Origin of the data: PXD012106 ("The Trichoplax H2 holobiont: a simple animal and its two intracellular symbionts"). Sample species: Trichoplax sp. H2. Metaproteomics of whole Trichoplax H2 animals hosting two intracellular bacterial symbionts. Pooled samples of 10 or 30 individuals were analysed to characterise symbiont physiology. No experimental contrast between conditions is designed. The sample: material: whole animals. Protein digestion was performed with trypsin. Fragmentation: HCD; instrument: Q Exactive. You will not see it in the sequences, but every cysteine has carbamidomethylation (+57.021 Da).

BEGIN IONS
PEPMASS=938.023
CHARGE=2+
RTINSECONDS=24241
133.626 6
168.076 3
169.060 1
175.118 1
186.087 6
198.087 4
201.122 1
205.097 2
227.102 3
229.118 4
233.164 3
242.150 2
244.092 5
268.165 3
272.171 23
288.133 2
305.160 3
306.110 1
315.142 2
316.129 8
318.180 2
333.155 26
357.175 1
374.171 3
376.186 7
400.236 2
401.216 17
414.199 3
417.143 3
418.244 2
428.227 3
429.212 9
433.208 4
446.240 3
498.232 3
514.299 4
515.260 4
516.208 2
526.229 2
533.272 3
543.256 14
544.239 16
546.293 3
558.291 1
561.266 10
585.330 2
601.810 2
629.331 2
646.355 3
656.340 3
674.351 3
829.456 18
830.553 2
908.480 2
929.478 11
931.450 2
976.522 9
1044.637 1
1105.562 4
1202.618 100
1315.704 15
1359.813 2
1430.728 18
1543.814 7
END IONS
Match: [Acetyl]-MDQVTTLVDPLKVFVK 90%
Modified residues: acetylation on the N-terminus | Formula: C86H143N19O25S | Monoisotopic mass: 1874.0223 Da | Precursor neutral mass: 1874.031 Da | Order taken from the database: M1-Q3, T5-L7, V8-K16
Peak identities:
b3	417.143
b4	516.208
y9	1044.637
y12	1359.813
Probable co-eluting peptide: QGFIDLPEFPFALEPR [z=2] - y1 175.118, b2 186.087, y2 272.171, b3 333.155, b4 446.240, b5 561.266, y5 585.330, b6 674.351, y7 829.456, y8 976.522, y9 1105.562, y10 1202.618, y12 1430.728